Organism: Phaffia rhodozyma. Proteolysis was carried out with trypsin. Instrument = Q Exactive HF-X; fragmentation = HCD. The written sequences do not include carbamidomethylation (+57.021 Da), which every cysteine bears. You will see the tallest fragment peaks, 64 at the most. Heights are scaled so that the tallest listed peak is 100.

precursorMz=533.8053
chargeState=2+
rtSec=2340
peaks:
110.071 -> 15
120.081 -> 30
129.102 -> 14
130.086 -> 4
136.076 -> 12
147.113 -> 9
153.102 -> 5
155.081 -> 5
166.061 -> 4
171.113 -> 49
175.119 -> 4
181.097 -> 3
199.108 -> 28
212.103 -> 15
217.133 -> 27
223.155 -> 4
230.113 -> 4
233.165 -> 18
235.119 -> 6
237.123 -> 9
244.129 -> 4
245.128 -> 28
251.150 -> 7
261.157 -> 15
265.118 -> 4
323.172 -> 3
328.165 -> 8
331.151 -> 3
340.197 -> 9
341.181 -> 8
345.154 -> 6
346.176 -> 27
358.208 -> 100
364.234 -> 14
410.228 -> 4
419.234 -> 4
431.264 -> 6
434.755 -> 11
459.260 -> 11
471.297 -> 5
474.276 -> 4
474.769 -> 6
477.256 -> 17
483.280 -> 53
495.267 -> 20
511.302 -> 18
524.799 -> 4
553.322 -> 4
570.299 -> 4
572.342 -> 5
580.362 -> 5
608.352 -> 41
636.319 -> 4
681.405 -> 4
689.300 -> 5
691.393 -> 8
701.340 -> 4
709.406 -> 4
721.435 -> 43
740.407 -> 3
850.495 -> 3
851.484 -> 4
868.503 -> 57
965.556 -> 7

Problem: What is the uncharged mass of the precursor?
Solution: Take the m/z, subtract 1.00728, multiply what remains by 2, and you get 1065.596 Da.

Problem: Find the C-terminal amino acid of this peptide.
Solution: Lysine, K.

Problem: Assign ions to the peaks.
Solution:
* 147.113 = y1
* 261.157 = y2
* 358.208 = y3
* 495.267 = y4
* 608.352 = y5
* 721.435 = y6
* 868.503 = y7
* 434.755 = y7^2
* 965.556 = y8
* 483.280 = y8^2
* 199.108 = b2
* 346.176 = b3
* 459.260 = b4
* 572.342 = b5
* 709.406 = b6
* 129.102 = y1-18
* 130.086 = y1-17
* 244.129 = y2-17
* 340.197 = y3-18
* 341.181 = y3-17
* 477.256 = y4-18
* 851.484 = y7-17
* 474.769 = y8-17^2
* 181.097 = b2-18
* 328.165 = b3-18
* 691.393 = b6-18
* 171.113 = a2
* 431.264 = a4
* 681.405 = a6
* 524.799 = precursor-18^2
* 212.103 = internal-PN
* 217.133 = internal-PF-28
* 223.155 = internal-IH-28
* 235.119 = internal-HP
* 245.128 = internal-PF
* 251.150 = internal-IH
* 364.234 = internal-IIH
* 471.297 = internal-PFII
* 511.302 = internal-FIIH
* 110.071 = imm(H)
* 120.081 = imm(F)

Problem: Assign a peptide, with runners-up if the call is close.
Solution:
#1 TPFIIHPNK [0.99]

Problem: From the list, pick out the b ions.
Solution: b2, b3, b4, b5 and b6.

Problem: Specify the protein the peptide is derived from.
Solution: Multicopper oxidases (A0A0F7SU45), residues 136 to 144.